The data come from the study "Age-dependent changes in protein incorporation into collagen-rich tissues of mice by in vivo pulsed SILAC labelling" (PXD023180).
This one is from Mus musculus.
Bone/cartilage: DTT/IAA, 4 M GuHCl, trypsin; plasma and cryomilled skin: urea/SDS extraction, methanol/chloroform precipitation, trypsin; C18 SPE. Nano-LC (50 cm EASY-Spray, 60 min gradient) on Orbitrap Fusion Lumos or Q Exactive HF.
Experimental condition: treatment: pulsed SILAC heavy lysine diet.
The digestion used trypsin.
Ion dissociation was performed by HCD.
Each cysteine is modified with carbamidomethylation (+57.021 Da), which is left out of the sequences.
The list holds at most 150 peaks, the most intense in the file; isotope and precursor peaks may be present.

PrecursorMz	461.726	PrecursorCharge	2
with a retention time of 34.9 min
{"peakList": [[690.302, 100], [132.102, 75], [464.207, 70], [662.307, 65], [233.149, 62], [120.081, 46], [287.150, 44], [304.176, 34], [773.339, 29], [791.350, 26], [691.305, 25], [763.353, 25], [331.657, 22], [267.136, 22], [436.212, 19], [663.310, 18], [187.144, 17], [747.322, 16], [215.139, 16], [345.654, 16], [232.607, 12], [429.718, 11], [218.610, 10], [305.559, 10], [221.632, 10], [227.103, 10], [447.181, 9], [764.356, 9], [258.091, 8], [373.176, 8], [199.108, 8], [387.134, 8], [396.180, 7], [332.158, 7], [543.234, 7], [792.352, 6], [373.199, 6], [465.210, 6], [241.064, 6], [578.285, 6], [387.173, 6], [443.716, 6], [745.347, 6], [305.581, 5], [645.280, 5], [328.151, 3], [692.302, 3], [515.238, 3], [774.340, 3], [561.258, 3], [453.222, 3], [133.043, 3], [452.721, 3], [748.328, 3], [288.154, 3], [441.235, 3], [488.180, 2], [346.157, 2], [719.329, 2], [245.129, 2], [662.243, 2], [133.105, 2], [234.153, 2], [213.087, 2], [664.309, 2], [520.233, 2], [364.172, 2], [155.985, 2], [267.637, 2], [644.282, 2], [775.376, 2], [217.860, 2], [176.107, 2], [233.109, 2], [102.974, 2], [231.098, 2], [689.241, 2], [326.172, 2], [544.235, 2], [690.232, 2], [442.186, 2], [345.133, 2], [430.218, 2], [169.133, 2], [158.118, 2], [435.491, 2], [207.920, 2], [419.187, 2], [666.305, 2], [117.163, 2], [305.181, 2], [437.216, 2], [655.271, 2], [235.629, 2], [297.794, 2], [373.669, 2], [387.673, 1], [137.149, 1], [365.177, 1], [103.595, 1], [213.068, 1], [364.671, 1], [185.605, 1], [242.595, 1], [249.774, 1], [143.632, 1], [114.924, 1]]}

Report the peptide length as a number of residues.
Its length is 7 residues.

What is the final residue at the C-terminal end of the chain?
L/I (leucine or isoleucine).

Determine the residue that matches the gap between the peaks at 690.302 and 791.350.
That is a gap of 101.048, so it matches threonine (T) (residue mass 101.048).

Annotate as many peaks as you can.
m/z 132.10: y1
m/z 233.15: y2
m/z 775.38: y6
m/z 304.18: b2
m/z 464.21: b3
m/z 561.26: b4
m/z 690.30: b5
m/z 345.65: b5^2+
m/z 791.35: b6
m/z 396.18: b6^2+
m/z 215.14: y2-H2O
m/z 441.24: y4-H2O
m/z 287.15: b2-NH3
m/z 447.18: b3-NH3
m/z 773.34: b6-H2O
m/z 387.17: b6-H2O^2+
m/z 436.21: a3
m/z 662.31: a5
m/z 763.35: a6
m/z 452.72: p-H2O^2+
m/z 199.11: int PE-CO
m/z 213.09: int ET-H2O
m/z 227.10: int PE
m/z 231.10: int ET
m/z 258.09: int CP
m/z 328.15: int PET
m/z 387.13: int CPE
m/z 488.18: int CPET
m/z 543.23: int RCPE
m/z 120.08: Imm-F
m/z 133.04: Imm-C(cam)
m/z 133.11: y1 isotope
m/z 234.15: y2 isotope
m/z 288.15: b2-NH3 isotope
m/z 305.18: b2 isotope
m/z 346.16: b5^2+ isotope
m/z 387.67: b6-H2O^2+ isotope
m/z 437.22: a3 isotope
m/z 453.22: p-H2O^2+ isotope
m/z 465.21: b3 isotope
m/z 544.24: int RCPE isotope
m/z 663.31: a5 isotope
m/z 664.31: a5 2nd isotope
m/z 691.31: b5 isotope
m/z 692.30: b5 2nd isotope
m/z 764.36: a6 isotope
m/z 774.34: b6-H2O isotope
m/z 792.35: b6 isotope

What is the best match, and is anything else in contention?
FRCPETL
Confidence: 98%

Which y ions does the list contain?
y1, y2 and y6.